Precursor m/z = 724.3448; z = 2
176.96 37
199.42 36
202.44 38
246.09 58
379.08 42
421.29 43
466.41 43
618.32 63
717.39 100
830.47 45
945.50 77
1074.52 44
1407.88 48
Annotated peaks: {"246.09": "b2", "618.32": "y5", "717.39": "y6", "830.47": "y7", "945.50": "y8"}
Plausible peptides:
1. MNQEDLVNDNKK: almost certain
Mods: none
Monoisotopic mass: 1446.6773 Da
Error: -1.5 ppm
Share of listed intensity explained: 51%
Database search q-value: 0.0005
Residues the ladder does not order: M1-N2, Q3-E4, N8-K12

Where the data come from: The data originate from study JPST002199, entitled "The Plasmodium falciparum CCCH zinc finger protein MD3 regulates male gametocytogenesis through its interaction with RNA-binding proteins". Sample details: organism: Plasmodium falciparum. Peptides were generated by digestion with trypsin. The experiment used HCD for fragmentation.